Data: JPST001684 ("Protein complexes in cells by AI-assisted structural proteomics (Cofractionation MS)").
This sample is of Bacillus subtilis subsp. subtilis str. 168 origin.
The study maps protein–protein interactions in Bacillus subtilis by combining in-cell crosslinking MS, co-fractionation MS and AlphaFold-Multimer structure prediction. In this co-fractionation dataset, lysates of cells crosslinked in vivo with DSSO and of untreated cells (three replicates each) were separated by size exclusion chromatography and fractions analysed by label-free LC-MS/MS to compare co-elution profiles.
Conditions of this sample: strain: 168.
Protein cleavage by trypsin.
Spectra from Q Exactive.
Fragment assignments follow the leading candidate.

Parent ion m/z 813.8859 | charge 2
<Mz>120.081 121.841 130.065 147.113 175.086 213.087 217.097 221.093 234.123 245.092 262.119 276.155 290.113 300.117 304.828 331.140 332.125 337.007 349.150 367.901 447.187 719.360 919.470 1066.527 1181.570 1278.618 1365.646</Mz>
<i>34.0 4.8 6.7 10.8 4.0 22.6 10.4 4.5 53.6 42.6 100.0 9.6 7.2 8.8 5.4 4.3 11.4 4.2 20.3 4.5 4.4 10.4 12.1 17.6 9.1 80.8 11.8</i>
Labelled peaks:
147.11,y1 +K
276.16,y2 +E
719.36,y6
919.47,y8 +SL
1066.53,y9 +F
1181.57,y10 +D
1278.62,y11 +P
1365.65,y12 +S
262.12,b2 +NF
349.15,b3 +S
245.09,b2-NH3
331.14,b3-H2O
332.13,b3-NH3
234.12,a2
213.09,int(PD)
300.12,int(SPD)
447.19,int(FSPD)
120.08,Imm-F
Potential peptides:
1. NFSPDFSLNESIEK (very high, 99%)
Elemental formula: C72H107N17O26; Theoretical neutral mass: 1625.7573 Da; Mass error: -0.0 ppm; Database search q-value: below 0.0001